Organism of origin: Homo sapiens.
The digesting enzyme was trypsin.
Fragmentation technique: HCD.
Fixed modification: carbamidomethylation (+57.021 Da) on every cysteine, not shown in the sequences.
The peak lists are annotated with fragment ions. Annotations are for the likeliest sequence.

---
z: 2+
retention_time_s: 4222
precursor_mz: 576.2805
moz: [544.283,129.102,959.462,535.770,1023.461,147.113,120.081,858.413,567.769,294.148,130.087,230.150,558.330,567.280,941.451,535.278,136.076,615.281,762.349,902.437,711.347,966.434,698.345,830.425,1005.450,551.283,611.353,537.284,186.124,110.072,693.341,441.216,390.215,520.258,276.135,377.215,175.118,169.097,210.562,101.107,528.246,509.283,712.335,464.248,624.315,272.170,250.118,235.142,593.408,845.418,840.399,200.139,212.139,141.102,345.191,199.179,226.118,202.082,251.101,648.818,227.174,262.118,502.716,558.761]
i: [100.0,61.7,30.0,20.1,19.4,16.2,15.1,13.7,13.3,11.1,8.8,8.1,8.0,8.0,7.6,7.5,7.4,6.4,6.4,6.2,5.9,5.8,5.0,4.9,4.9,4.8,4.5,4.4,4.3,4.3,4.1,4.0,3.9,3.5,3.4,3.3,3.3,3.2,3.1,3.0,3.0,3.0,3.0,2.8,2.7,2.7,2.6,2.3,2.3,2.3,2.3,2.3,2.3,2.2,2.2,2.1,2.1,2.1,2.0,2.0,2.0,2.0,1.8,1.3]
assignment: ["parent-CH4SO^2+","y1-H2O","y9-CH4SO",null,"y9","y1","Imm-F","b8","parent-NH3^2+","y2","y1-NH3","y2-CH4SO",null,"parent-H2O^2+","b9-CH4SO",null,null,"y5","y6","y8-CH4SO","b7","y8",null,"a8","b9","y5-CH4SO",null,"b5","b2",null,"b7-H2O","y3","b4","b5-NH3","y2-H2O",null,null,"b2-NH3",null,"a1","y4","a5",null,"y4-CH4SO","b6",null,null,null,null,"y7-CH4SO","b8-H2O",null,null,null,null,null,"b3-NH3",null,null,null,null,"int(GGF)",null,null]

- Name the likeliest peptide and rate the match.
  * KGGFFSSFM(+15.99)K: secure

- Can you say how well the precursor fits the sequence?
  The theoretical value, m/z 576.2813, yields a relative error of -1.4 ppm.